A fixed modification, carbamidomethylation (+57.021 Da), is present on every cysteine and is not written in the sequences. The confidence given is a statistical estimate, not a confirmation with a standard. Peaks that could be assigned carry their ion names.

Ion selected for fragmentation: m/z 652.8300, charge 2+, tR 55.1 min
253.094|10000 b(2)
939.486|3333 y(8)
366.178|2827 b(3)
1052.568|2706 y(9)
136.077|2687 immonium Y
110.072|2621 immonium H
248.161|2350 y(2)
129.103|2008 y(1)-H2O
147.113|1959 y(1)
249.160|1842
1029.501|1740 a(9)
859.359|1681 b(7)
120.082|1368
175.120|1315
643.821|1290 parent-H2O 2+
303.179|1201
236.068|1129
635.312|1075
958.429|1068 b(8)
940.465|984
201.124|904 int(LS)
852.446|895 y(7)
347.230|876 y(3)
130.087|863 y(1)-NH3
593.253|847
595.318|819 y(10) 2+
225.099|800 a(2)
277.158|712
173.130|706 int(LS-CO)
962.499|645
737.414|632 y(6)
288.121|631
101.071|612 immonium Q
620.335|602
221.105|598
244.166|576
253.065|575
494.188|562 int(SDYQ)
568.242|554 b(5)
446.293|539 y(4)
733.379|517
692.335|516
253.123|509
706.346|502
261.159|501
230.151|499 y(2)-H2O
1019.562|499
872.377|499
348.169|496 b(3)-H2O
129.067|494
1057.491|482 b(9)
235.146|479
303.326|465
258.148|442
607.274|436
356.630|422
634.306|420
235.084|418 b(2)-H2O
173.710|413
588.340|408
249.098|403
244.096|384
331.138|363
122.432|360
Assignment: DHLSDYQVVTK, confident
Modified residues: none
Precursor mass error: +3.5 ppm
Explained intensity: 67%
Bonds covered: 9 of 10
Precursor neutral mass: 1303.645 Da

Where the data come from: The enzyme used for digestion was trypsin. Fragmentation method: HCD.